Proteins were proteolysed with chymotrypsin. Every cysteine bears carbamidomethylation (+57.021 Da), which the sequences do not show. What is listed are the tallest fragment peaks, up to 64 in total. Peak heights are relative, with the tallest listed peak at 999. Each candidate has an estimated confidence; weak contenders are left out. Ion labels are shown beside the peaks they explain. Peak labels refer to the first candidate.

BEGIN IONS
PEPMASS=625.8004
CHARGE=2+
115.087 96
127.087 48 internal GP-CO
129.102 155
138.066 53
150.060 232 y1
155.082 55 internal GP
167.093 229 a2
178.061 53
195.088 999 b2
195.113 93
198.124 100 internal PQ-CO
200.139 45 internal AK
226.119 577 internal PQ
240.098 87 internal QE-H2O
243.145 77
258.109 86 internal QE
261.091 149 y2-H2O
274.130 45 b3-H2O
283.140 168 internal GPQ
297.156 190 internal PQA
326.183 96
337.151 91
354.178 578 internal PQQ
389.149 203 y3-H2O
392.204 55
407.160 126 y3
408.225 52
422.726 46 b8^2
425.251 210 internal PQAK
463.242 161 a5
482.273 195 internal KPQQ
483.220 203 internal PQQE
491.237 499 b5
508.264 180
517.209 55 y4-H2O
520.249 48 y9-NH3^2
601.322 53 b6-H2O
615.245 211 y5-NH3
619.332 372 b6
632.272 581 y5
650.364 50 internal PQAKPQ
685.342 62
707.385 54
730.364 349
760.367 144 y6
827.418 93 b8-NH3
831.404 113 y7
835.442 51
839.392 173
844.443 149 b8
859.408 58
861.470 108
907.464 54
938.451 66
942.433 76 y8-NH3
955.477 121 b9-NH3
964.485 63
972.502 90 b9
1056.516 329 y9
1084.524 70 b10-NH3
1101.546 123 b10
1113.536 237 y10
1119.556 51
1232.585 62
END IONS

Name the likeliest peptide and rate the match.
HGPQAKPQQEM
Probability correct: 99%
Not ruled out: none

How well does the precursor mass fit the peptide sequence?
Calc. m/z 625.8010, error -0.9 ppm.

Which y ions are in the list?
y1, y3, y5, y6, y7, y9 and y10.

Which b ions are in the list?
b2, b5, b6, b8, b9 and b10.

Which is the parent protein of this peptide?
Rab GDP dissociation inhibitor (gdi-1, Q2V4S2), residues 57 to 67.